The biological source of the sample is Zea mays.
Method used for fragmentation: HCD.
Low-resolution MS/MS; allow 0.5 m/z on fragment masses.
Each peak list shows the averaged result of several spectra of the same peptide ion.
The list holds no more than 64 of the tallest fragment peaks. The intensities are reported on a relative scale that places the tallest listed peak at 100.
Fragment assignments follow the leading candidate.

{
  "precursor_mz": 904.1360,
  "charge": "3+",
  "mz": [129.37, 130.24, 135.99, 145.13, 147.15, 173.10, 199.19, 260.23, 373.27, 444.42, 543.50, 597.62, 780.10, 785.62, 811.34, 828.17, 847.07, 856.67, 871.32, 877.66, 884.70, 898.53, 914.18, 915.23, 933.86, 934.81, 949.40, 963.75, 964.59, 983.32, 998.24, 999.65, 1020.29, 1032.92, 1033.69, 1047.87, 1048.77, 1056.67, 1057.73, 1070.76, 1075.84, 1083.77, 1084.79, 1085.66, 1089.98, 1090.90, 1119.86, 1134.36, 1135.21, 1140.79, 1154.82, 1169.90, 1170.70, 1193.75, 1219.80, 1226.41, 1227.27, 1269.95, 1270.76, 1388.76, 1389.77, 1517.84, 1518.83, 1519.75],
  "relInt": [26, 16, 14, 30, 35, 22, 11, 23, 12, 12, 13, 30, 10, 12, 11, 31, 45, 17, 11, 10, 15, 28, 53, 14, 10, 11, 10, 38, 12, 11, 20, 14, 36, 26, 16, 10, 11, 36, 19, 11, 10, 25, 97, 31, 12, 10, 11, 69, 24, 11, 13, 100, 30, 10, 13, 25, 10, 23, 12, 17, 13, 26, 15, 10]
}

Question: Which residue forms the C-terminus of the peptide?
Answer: Lysine [K].

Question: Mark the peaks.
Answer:
y(1)	147.15
y(2)	260.23
y(3)	373.27
y(4)	444.42
y(5)	543.50
y(7)	785.62
y(8)	884.70
y(9)	999.65
y(10)	1056.67
y(11)	1193.75
y(11)(2+)	597.62
y(17)(2+)	983.32
y(18)(2+)	1032.92
y(19)(2+)	1089.98
y(20)(2+)	1154.82
y(22)(2+)	1269.95
y(22)(3+)	847.07
b(2)	173.10
b(12)	1388.76
b(13)	1517.84
b(14)(2+)	828.17
b(16)(2+)	914.18
b(17)(2+)	963.75
b(18)(2+)	1020.29
b(19)(2+)	1084.79
b(20)(2+)	1134.36
b(21)(2+)	1169.90
b(21)(3+)	780.10
b(22)(2+)	1226.41
a(2)	145.13
y(15)(2+) or b(15)(2+)	856.67
precursor-H2O(3+)	898.53
y(10) iso1	1057.73
b(12) iso1	1389.77
b(13) iso1	1518.83

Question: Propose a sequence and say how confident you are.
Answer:
1. TATEEDVRPLFEEHGDVLEVALIK - 0.99

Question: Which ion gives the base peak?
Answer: m/z 1169.90 = b(21)(2+); the first 21 residues (TATEEDVRPLFEEHGDVLEVA), charge 2+.

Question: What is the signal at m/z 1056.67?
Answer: Identity of m/z 1056.67: y(10) - the last 10 residues (GDVLEVALIK), charge 1+.

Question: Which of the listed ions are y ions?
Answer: y1, y2, y3, y4, y5, y7, y8, y9, y10, y11, y17, y18, y19, y20 and y22.